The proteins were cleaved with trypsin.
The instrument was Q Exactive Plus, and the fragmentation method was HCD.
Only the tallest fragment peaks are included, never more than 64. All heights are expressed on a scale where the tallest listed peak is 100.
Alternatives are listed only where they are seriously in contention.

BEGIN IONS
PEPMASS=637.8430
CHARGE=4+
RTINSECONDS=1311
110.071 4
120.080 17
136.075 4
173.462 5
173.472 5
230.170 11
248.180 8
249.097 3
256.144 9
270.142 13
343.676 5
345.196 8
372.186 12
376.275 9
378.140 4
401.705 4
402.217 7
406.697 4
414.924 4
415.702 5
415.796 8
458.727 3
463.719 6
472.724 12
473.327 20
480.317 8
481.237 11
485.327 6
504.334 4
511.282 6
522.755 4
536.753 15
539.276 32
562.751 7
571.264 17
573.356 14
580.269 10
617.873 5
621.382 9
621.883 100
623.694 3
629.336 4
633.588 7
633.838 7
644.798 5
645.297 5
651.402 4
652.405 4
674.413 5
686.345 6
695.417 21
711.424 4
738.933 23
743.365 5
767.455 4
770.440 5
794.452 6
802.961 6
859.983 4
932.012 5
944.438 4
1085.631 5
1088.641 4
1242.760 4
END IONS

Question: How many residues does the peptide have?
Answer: The peptide is 16 residues long.

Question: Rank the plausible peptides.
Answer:
  [TMT6plex]-N[Deamidated]GHFGSNQSFPWEK[TMT6plex]PK[TMT6plex], 0.99

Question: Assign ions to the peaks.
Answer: 110.071 is immonium H; 120.080 is immonium F; 230.170 is tag ion; 270.142 is b3 2+; 343.676 is b4 2+; 345.196 is b1; 372.186 is b5 2+; 376.275 is y1; 402.217 is b2; 406.697 is b6-H2O 2+; 414.924 is y6 3+; 415.702 is b6 2+; 415.796 is y3 2+; 463.719 is b7-H2O 2+; 472.724 is b7 2+; 473.327 is y2; 480.317 is y4 2+; 511.282 is a3; 536.753 is b8 2+; 539.276 is b3; 571.264 is b9-H2O 2+; 573.356 is y5 2+; 580.269 is b9 2+; 621.883 is y6 2+; 633.588 is precursor-NH3 4+; 633.838 is precursor-NH3 4+ isotope; 644.798 is b10-H2O 2+; 645.297 is b10-H2O 2+ isotope; 686.345 is b4; 695.417 is y7 2+; 738.933 is y8 2+; 743.365 is b5; 770.440 is int PWEK[TMT6plex]; 794.452 is y9-NH3 2+; 802.961 is y9 2+; 859.983 is y10 2+; 932.012 is y12 2+; 944.438 is b7; 1242.760 is y6

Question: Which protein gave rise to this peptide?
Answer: S-adenosylmethionine synthase (CTHT_0009260, G0S098, Chaetomium thermophilum), residues 380 to 395.

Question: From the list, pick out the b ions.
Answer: b1, b2, b3, b4, b5, b6, b7, b8 and b9.

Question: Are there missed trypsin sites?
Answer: None were missed.